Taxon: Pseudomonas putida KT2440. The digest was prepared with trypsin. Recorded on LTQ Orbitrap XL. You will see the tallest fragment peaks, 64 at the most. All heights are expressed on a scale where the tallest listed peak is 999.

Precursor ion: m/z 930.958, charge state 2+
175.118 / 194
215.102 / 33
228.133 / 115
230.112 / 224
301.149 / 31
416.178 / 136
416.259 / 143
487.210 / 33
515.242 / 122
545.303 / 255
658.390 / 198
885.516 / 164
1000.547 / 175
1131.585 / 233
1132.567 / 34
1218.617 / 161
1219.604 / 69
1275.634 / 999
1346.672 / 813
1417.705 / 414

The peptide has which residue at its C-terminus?
The residue is arginine (R).

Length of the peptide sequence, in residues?
Residue count: 17.

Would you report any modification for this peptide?
No modification to report.

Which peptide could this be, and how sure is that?
VDTQAAGSMDQVIEQIR (confidence 0.99)

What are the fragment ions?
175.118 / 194 y1
215.102 / 33 b2
228.133 / 115 internal-QV
230.112 / 224 internal-TQ
301.149 / 31 internal-TQA
416.178 / 136 internal-DTQA
416.259 / 143 y3
487.210 / 33 n/a
515.242 / 122 b5
545.303 / 255 y4
658.390 / 198 y5
885.516 / 164 y7
1000.547 / 175 y8
1131.585 / 233 y9
1132.567 / 34 n/a
1218.617 / 161 y10
1219.604 / 69 n/a
1275.634 / 999 y11
1346.672 / 813 y12
1417.705 / 414 y13

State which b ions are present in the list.
b2 and b5.

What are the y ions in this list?
y1, y3, y4, y5, y7, y8, y9, y10, y11, y12 and y13.

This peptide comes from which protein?
Aminoglycoside phosphotransferase domain-containing protein (PP_4684, Q88DY4), residues 498 to 514.

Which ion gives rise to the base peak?
That peak, m/z 1275.634, is y11: the last 11 residues (GSMDQVIEQIR), charge 1+.